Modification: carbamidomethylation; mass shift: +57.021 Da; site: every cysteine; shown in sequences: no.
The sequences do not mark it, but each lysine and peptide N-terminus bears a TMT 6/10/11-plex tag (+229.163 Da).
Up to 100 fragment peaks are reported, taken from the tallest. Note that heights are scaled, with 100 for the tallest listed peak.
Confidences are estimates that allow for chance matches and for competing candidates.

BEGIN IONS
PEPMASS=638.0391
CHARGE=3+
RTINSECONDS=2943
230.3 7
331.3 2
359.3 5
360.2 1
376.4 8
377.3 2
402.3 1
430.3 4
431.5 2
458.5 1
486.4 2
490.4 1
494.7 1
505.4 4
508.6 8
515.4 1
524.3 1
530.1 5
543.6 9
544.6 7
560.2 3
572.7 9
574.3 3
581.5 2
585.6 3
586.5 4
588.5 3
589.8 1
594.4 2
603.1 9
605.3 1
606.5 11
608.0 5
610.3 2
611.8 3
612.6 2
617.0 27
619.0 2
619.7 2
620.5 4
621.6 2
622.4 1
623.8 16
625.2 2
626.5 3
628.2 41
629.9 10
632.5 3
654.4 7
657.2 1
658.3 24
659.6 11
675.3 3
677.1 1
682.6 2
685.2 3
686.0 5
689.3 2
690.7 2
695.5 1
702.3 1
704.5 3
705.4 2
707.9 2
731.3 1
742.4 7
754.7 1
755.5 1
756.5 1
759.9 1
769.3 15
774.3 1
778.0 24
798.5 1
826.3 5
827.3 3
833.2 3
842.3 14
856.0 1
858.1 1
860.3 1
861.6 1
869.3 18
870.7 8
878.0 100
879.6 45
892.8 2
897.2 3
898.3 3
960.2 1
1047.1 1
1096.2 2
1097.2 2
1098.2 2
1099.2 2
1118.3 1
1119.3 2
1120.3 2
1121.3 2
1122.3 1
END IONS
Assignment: EAIDKAGYTEK
Confidence: 99%
Modifications: only the fixed ones | Chemical formula: C77[13C]12H145N16[15N]3O26 | Theoretical neutral mass: 1911.0922 Da | Precursor error: +1.7 ppm | Matched intensity: 23% | Bond coverage: 7 of 10 | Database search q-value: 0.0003 | Measured neutral mass: 1911.095 Da | Order taken from the database: E1-A2, I3-D4, A6-G7
Explained peaks:
a1+: 331.3
y1+: 376.4
y1+ 13C: 377.3
b2+: 430.3
y2+: 505.4
b5++: 508.6
b6++ or b3+: 543.6
b7++: 572.7
y3+: 606.5
y7++: 628.2
b4+: 658.3
b9++: 704.5
y4+ or b10++: 769.3

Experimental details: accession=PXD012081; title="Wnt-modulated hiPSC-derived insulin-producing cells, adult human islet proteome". Organism(s): Homo sapiens. Proteins were subjected to digestion with trypsin. Spectra from Orbitrap Fusion, fragmentation method CID. Fragment tolerance: 0.5 m/z.